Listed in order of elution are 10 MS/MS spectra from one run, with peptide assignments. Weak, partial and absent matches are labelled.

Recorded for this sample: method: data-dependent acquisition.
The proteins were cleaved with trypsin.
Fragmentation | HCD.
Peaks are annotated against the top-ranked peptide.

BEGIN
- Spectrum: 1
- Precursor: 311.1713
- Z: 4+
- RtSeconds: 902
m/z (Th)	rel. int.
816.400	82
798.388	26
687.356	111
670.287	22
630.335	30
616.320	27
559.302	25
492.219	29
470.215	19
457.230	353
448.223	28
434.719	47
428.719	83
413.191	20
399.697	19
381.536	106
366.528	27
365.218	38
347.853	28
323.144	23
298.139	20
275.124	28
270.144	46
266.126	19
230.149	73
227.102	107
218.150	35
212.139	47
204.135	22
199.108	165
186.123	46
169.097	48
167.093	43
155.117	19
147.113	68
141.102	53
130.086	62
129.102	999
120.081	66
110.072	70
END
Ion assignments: 147.113 (y1 +K), 218.150 (y2 +A), 365.218 (y3 +F), 559.302 (y4 +H[+57.0215]), 616.320 (y5 +G), 687.356 (y6 +A), 816.400 (y7 +E), 457.230 (y8^2 +P), 347.853 (y9^3 +K), 381.536 (y10^3 +T), 129.102 (y1-H2O), 130.086 (y1-NH3), 798.388 (y7-H2O), 399.697 (y7-H2O^2), 448.223 (y8-H2O^2), 298.139 (int. PEA), 323.144 (int. AGH[+57.0215]), 413.191 (int. H[+57.0215]FA), 470.215 (int. AGH[+57.0215]F), 110.072 (imm(H)), 120.081 (imm(F))
Suggested sequence: VTKPEAGH[+57.0215]FAK (75%)
Precursor neutral mass: 1240.656 Da

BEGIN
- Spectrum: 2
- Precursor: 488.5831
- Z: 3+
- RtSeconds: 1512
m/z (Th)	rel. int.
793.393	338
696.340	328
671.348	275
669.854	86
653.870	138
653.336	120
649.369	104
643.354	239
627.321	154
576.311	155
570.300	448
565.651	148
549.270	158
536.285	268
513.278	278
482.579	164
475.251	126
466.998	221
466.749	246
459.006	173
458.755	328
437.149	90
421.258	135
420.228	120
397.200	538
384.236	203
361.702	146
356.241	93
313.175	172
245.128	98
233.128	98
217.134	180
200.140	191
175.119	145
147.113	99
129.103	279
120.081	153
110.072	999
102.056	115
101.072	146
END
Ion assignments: 147.113 (y1 +K), 420.228 (y3 +C[+57.0215]L), 549.270 (y4 +E), 696.340 (y5 +F), 793.393 (y6 +P), 397.200 (y6^2), 384.236 (b3 +[+57.0215]-RAV), 513.278 (b4 +E), 570.300 (b5 +G), 671.348 (b6 +T), 129.103 (y1-H2O), 653.336 (b6-H2O), 356.241 (a3), 643.354 (a6), 482.579 (prec-H2O^3), 437.149 (int. FEC[+57.0215]), 102.056 (imm(E)), 120.081 (imm(F))
Suggested sequence: [+57.0215]-RAVEGTPFEC[+57.0215]LK (70%)
Precursor neutral mass: 1462.727 Da

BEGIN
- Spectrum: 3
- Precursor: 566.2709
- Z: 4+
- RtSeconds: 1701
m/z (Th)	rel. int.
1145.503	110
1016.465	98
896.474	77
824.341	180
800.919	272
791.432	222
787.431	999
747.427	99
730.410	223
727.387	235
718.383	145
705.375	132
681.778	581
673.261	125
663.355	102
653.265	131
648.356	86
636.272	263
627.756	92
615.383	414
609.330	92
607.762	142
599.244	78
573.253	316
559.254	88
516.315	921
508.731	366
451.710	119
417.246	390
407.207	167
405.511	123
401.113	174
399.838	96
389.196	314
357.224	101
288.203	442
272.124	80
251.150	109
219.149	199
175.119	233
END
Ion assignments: 175.119 (y1 +R), 288.203 (y2 +I), 417.246 (y3 +E), 516.315 (y4 +V), 615.383 (y5 +V), 730.410 (y6 +D), 787.431 (y7 +G), 251.150 (b2 +LH), 451.710 (b7^2), 1016.465 (b8 +N), 508.731 (b8^2), 1145.503 (b9 +E), 573.253 (b9^2), 653.265 (b10^2 +C[+57.0215]), 681.778 (b11^2 +G), 824.341 (b14^2 +IGD), 673.261 (b11-NH3^2), 272.124 (int. GDV)
Suggested sequence: LHVH[+57.0215]DENNEC[+57.0215]GIGDVVEIR (45%); alternatively LHVHDE[+57.0215]NNEC[+57.0215]GIGDVVEIR (10%); alternatively LHVHD[+57.0215]ENNEC[+57.0215]GIGDVVEIR (10%)
Precursor neutral mass: 2261.054 Da

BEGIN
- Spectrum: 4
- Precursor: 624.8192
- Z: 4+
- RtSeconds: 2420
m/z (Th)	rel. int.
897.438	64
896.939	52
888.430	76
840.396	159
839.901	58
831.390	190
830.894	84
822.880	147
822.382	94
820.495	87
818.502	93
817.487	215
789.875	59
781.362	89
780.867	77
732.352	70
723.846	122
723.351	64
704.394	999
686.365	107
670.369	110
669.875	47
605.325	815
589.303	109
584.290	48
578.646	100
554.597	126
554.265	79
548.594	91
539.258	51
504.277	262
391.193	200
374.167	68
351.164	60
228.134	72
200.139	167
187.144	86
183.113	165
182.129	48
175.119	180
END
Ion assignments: 175.119 (y1 +R), 391.193 (y3 +TD), 504.277 (y4 +I), 605.325 (y5 +T), 704.394 (y6 +V), 228.134 (b2 +QV), 732.352 (b14^2), 789.875 (b15^2 +N[+0.9840]), 840.396 (b16^2 +T), 896.939 (b17^2 +I), 374.167 (y3-NH3), 723.351 (b14-H2O^2), 723.846 (b14-NH3^2), 780.867 (b15-H2O^2), 781.362 (b15-NH3^2), 831.390 (b16-H2O^2), 888.430 (b17-NH3^2), 200.139 (a2), 897.438 (b17^2 isotope)
Suggested sequence: QVSDGVAHIHASFNN[+0.9840]TIVTITDR (50%); alternatively QVSDGVAHIHASFN[+0.9840]NTIVTITDR (20%); alternatively Q[+0.9840]VSDGVAHIHASFNNTIVTITDR (5%)
Precursor neutral mass: 2495.248 Da

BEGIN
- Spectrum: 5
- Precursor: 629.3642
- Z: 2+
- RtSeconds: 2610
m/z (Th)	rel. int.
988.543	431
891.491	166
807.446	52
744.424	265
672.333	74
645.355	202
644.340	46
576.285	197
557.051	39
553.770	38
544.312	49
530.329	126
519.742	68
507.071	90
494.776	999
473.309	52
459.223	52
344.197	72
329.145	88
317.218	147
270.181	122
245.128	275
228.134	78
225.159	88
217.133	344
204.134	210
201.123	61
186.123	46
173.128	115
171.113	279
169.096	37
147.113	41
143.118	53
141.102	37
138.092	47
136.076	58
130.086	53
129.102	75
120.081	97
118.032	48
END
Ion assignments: no assignments
Suggested sequence: no confident match
Precursor neutral mass: 1256.714 Da

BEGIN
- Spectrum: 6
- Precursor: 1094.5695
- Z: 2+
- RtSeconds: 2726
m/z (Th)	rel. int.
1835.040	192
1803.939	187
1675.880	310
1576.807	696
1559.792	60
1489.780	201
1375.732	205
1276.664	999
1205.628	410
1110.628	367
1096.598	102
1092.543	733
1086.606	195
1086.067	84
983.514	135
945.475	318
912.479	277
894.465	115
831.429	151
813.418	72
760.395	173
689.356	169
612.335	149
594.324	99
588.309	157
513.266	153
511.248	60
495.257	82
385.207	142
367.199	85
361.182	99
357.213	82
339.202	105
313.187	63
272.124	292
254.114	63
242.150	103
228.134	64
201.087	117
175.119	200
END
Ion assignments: 175.119 (y1 +R), 361.182 (y3 +AD), 588.309 (y5 +GK[+42.0106]), 689.356 (y6 +T), 760.395 (y7 +A), 831.429 (y8 +A), 945.475 (y9 +N), 1092.543 (y10 +F), 1205.628 (y11 +I), 1276.664 (y12 +A), 1375.732 (y13 +V), 1489.780 (y14 +N), 1576.807 (y15 +S), 1675.880 (y16 +V), 1803.939 (y17 +Q), 201.087 (b2 +EA), 272.124 (b3 +A), 385.207 (b4 +I), 513.266 (b5 +Q), 612.335 (b6 +V), 912.479 (b9 +SNV), 983.514 (b10 +A), 1096.598 (b11 +I), 1559.792 (y15-NH3), 254.114 (b3-H2O), 367.199 (b4-H2O), 495.257 (b5-H2O), 594.324 (b6-H2O), 894.465 (b9-H2O), 357.213 (a4), 1086.067 (prec-NH3^2), 228.134 (int. QV), 242.150 (int. IQ), 313.187 (int. AIQ)
Suggested sequence: EAAIQVSNVAIFNAATGK[+42.0106]ADR (90%)
Backbone bonds with an ion: 17 of 20
Precursor neutral mass: 2187.124 Da
Residues whose order the peaks leave open: E1-A2, G17-K18, A19-D20

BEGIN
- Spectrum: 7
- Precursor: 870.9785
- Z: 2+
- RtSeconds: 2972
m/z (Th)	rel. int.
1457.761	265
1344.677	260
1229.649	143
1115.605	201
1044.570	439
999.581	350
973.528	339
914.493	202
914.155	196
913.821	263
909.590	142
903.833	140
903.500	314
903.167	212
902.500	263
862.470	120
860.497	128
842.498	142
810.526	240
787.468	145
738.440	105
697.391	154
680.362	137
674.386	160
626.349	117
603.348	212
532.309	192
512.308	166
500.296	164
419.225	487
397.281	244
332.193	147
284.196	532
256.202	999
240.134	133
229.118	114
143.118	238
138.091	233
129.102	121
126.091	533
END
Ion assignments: 332.193 (y3 +GQK), 419.225 (y4 +S), 532.309 (y5 +I), 603.348 (y6 +A), 674.386 (y7 +A), 787.468 (y8 +L), 902.500 (y9 +D), 973.528 (y10 +A), 1044.570 (y11 +A), 1115.605 (y12 +A), 1229.649 (y13 +N), 1344.677 (y14 +D), 1457.761 (y15 +L), 284.196 (b2 +K[+42.0106]L), 397.281 (b3 +L), 512.308 (b4 +D), 626.349 (b5 +N), 697.391 (b6 +A), 129.102 (y1-H2O), 680.362 (b6-NH3), 143.118 (a1), 256.202 (a2), 862.470 (prec-NH3^2), 229.118 (int. LD), 126.091 (imm(K(ac)-NH3))
Suggested sequence: K[+42.0106]LLDNAAADLAAISGQK (99%)
Backbone bonds with an ion: 13 of 16
Precursor neutral mass: 1739.942 Da
Residues whose order the peaks leave open: K1-L2, G15-K17

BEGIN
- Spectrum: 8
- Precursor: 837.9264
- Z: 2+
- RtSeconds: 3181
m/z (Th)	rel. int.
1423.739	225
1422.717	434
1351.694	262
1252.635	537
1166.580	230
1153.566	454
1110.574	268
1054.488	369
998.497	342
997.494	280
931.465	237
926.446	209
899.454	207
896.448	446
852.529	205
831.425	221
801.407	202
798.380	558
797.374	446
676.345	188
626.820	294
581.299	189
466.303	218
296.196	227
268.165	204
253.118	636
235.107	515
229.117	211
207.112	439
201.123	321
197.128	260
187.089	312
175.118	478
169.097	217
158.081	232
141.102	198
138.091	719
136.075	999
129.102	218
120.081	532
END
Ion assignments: 253.118 (y2 +YA), 926.446 (b8), 1054.488 (b9 +Q), 1153.566 (b10 +V), 1252.635 (b11 +V), 626.820 (b11^2), 1351.694 (b12 +V), 676.345 (b12^2), 1422.717 (b13 +A), 235.107 (a2), 120.081 (imm(F)), 136.075 (imm(Y))
Suggested sequence: DFNEALVHQVVVAYA (65%)
Precursor neutral mass: 1673.838 Da

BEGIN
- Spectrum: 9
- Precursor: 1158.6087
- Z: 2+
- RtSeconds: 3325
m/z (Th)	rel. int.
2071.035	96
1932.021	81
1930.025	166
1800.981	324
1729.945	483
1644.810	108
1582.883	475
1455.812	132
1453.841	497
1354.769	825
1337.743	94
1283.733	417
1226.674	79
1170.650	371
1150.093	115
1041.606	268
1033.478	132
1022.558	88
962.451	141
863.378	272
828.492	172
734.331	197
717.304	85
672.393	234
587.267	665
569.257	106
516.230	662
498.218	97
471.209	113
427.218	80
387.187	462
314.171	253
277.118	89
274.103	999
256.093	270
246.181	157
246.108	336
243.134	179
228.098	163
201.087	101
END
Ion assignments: 246.181 (y2 +VK), 672.393 (y6), 828.492 (y7 +R), 1041.606 (y9 +NV), 1170.650 (y10 +E), 1283.733 (y11 +L), 1354.769 (y12 +A), 1453.841 (y13 +V), 1582.883 (y14 +E), 1729.945 (y15 +F), 1800.981 (y16 +A), 1930.025 (y17 +E), 274.103 (b2 +[+57.0215]-SE), 387.187 (b3 +L), 516.230 (b4 +E), 587.267 (b5 +A), 734.331 (b6 +F), 863.378 (b7 +E), 962.451 (b8 +V), 1033.478 (b9 +A), 1644.810 (b14), 2071.035 (b18), 1337.743 (y12-NH3), 256.093 (b2-H2O), 498.218 (b4-H2O), 569.257 (b5-H2O), 246.108 (a2), 1150.093 (prec-NH3^2), 201.087 (int. EA), 243.134 (int. EL), 277.118 (int. FE), 314.171 (int. LEA), 427.218 (int. PTVE)
Suggested sequence: [+57.0215]-SELEAFEVALENVRPTVEVK (70%)
Precursor neutral mass: 2315.203 Da

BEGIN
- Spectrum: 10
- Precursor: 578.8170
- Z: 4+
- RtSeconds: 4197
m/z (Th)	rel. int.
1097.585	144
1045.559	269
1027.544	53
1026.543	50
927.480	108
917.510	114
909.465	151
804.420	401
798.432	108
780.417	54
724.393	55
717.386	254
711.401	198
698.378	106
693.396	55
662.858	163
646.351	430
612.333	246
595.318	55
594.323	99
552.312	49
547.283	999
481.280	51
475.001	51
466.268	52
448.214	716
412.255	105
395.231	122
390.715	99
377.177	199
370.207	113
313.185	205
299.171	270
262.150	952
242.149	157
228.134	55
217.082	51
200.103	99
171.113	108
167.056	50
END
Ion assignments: no assignments
Suggested sequence: not identified
Precursor neutral mass: 2311.239 Da